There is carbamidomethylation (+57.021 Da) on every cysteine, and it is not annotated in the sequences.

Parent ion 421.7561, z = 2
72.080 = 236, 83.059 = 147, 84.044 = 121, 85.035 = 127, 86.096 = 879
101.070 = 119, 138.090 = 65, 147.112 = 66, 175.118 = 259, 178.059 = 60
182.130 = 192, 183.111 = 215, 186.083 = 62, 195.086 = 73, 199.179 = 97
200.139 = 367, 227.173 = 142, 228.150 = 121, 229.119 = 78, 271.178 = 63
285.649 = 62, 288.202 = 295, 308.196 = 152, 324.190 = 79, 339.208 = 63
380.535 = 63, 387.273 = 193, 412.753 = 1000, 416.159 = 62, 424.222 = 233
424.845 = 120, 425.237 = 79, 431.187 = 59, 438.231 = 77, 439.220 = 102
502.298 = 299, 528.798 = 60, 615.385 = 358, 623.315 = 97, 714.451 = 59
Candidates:
- QVLDVLR	near certain
Formula: C37H67N11O11 | Matched intensity: 68% | Bonds covered: 6 of 6 | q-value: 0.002 | Protein: Sulfate adenylyltransferase subunit 1 (cysN, A0ABR6VB78) | Organism: Pseudomonas taiwanensis | Order taken from the database: none
Labelled peaks: 412.753 = parent-H2O^2 | 86.096 = immonium L/I | 200.139 = a2 | 615.385 = y5 | 502.298 = y4 | 288.202 = y2 | 175.118 = y1 | 72.080 = immonium V | 387.273 = y3 | 308.196 = y5^2 | 84.044 = immonium Q-NH3 | 101.070 = a1 | 439.220 = b4-NH3 | 324.190 = b3-NH3 | 229.119 = int(LD) | 438.231 = b4-H2O | 271.178 = y2-NH3 | 714.451 = y6

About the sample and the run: The sample was sourced from Pseudomonas taiwanensis. Sample conditions: strain: VLB120; material: cells. Proteins were digested with trypsin. Analysis was carried out on 6550 iFunnel Q-TOF LC/MS.